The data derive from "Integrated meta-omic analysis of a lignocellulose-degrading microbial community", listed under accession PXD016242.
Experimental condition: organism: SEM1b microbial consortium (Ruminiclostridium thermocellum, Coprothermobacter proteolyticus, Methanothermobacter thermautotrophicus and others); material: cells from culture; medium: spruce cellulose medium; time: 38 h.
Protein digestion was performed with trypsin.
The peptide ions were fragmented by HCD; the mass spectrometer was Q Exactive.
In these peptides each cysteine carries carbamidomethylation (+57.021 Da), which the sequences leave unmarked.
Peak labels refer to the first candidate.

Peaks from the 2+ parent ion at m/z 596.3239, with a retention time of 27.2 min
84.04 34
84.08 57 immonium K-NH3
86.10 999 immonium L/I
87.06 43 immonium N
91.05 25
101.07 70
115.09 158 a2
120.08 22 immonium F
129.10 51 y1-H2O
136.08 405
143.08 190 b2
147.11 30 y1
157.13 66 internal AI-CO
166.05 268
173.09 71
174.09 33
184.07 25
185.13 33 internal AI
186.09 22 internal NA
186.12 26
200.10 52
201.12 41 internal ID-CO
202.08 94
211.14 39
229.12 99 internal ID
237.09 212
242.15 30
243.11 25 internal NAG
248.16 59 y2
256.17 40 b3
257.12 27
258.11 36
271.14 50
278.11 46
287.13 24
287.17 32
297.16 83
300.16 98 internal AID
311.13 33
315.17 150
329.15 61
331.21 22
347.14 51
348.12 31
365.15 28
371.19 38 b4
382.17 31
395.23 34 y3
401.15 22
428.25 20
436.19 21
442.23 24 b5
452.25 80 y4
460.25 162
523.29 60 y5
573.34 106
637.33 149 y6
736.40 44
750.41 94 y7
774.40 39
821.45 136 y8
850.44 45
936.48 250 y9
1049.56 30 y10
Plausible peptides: {"AAIDAINAGFTK": "secure, 99%"}
Modified residues: none
Chemical formula: C53H86N14O17
Theoretical neutral mass: 1190.6295 Da
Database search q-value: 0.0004
Protein: Aminotransferase (Cthe_0755, A3DDG1)
Residues: 51-62
Neutral mass: 1190.633 Da
Stretches of unproven order: none